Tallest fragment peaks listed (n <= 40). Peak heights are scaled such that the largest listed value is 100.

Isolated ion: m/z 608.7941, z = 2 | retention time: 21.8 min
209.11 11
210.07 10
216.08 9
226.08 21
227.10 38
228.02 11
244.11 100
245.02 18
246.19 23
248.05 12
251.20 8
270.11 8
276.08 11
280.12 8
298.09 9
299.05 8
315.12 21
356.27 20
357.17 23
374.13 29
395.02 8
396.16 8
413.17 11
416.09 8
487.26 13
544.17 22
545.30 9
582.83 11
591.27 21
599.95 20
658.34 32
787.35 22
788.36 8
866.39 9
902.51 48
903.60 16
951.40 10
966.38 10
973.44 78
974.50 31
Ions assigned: 216.08 a2, 226.08 b2-H2O, 227.10 b2-NH3, 244.11 b2, 246.19 y2, 298.09 b3-NH3, 315.12 b3, 356.27 y3-H2O, 357.17 y3-NH3, 374.13 y3, 413.17 b4-NH3, 487.26 y4, 544.17 y5, 545.30 y5 13C, 599.95 parent-H2O²⁺, 658.34 y6, 787.35 y7, 788.36 y7 13C, 902.51 y8, 903.60 y8 13C, 973.44 y9, 974.50 y9 13C
First choice: DQADENGIQVK, 99%
Theoretical neutral mass: 1215.5731 Da | Error: +0.4 ppm | Cleavages seen: 8 of 10 | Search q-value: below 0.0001

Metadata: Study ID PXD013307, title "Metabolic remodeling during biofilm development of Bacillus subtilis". Organism of origin: Bacillus subtilis subsp. subtilis NCIB 3610 = ATCC 6051 = DSM 10. Peptides were produced with trypsin as the protease. Acquired with HCD fragmentation. MS2 resolution: low (0.5 m/z tolerance).